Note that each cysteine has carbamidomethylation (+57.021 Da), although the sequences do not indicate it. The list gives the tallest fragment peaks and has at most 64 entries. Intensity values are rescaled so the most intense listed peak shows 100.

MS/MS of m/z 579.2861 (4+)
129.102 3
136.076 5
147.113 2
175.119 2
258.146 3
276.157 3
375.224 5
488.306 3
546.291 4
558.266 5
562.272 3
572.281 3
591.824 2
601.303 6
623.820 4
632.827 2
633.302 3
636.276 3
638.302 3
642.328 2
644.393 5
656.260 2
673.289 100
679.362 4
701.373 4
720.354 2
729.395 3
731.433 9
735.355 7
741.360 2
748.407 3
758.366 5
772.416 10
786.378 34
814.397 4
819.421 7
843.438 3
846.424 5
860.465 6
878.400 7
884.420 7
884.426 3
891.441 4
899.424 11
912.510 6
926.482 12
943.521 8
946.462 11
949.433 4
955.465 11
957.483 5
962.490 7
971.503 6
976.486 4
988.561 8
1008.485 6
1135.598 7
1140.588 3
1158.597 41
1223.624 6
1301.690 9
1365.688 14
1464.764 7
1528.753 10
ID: TREGNDLYTEM(+15.99)KESGVIVEK (99%)
Molecular formula: C97H160N26O37S
Monoisotopic mass: 2313.1158 Da
Mass error: -0.2 ppm
Matched intensity: 53%
Backbone bonds with an ion: 14 of 19
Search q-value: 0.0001
Neutral mass: 2313.115 Da
Order not fixed by the main ion series: T1-N5, G15-V16
Annotation:
y1-18 129.102
Imm-Y 136.076
y1 147.113
y2-18 258.146
y2 276.157
y3 375.224
y4 488.306
b5 558.266
y11-18^2 623.820
y11^2 632.827
y6 644.393
b6-17 656.260
b6 673.289
y7 731.433
b7 786.378
y8-17 843.438
y8 860.465
b8 949.433
y17-18^2 955.465
y9 988.561
y10 1135.598
y12-64 1301.690
y12 1365.688
y13-64 1464.764
y13 1528.753

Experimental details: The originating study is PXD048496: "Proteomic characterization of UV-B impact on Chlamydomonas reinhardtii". Derived from Chlamydomonas reinhardtii. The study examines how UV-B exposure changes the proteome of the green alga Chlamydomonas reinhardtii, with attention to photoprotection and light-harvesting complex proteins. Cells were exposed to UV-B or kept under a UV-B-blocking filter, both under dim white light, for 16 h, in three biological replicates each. Sample details: material: cells, membrane-enriched pellet; treatment: control (UV-B blocked); time: 16 h; medium: High Salt Medium. The proteins had been digested by trypsin. Recorded on Q Exactive HF.